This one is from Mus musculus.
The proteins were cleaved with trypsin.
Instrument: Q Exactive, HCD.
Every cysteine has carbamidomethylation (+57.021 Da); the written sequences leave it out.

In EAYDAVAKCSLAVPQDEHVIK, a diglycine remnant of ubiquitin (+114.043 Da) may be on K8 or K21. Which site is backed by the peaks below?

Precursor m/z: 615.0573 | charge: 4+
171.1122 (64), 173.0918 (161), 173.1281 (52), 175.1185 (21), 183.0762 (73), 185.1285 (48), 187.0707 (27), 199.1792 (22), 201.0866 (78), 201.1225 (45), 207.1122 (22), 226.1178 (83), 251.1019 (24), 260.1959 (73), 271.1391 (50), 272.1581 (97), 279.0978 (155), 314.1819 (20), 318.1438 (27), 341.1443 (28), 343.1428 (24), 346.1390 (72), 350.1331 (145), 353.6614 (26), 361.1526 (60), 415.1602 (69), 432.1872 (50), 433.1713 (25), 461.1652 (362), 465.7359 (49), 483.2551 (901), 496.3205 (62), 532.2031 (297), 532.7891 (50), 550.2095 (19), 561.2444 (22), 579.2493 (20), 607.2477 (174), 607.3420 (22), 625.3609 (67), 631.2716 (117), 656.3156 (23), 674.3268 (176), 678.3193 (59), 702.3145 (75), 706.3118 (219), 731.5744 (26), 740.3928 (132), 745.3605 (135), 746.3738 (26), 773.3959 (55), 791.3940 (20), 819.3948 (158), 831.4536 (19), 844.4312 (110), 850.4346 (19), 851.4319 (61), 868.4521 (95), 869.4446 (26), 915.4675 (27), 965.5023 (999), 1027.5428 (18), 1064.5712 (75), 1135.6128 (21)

When tested against y8^2+ at 483.2551, y6 at 740.3928 and y8 at 965.5023, the placement at K8 holds and the placement at K21 does not. The position is K8, as in EAYDAVAK[GG]CSLAVPQDEHVIK.

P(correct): 0.99
Fragment ions:
* 260.1959 = y2
* 496.3205 = y4
* 625.3609 = y5
* 740.3928 = y6
* 868.4521 = y7
* 965.5023 = y8
* 483.2551 = y8^2+
* 1064.5712 = y9
* 532.7891 = y9^2+
* 1135.6128 = y10
* 869.4446 = y14^2+
* 201.0866 = b2
* 550.2095 = b5
* 850.4346 = y7-H2O
* 851.4319 = y7-NH3
* 183.0762 = b2-H2O
* 346.1390 = b3-H2O
* 461.1652 = b4-H2O
* 532.2031 = b5-H2O
* 631.2716 = b6-H2O
* 702.3145 = b7-H2O
* 173.0918 = a2
* 171.1122 = AV internal
* 173.1281 = SL-CO internal
* 185.1285 = LA internal
* 187.0707 = DA internal
* 201.1225 = SL internal
* 226.1178 = PQ internal
* 251.1019 = YD-CO internal
* 272.1581 = SLA internal
* 279.0978 = YD internal
* 314.1819 = AK[GG] internal
* 341.1443 = PQD internal
* 343.1428 = CSL-H2O internal
* 350.1331 = AYD internal
* 361.1526 = CSL internal
* 432.1872 = CSLA internal
* 561.2444 = AK[GG]CS internal
* 607.2477 = PQDEH internal
* 706.3118 = PQDEHV internal